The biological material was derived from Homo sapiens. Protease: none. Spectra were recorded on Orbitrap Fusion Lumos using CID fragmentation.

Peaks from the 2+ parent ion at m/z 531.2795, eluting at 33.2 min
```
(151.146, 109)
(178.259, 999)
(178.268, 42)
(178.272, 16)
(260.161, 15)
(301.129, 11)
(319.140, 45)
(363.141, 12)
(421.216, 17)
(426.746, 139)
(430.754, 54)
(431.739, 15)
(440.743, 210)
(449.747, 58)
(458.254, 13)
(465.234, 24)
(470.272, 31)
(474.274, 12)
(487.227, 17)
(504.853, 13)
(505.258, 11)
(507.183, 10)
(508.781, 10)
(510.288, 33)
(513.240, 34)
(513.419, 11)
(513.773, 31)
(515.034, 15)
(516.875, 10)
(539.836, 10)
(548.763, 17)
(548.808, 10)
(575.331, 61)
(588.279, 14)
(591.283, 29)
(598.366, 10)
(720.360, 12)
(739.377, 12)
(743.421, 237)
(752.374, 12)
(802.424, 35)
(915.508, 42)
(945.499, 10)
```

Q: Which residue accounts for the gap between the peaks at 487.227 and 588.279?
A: The residue matching the gap of 101.052 is threonine (T), residue mass 101.048.

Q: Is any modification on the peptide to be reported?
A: No reportable modification.

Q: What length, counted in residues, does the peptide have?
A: Peptide length = 9 residues.

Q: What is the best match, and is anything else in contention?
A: GRFITPAHY (prob. 99%)

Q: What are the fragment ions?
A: 319.140 (y2 +HY) | 487.227 (y4 +PA) | 588.279 (y5 +T) | 575.331 (b5) | 743.421 (b7 +PA) | 440.743 (b8^2+ +H) | 301.129 (y2-H2O) | 431.739 (b8-H2O^2+)

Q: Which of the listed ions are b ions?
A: b5, b7 and b8.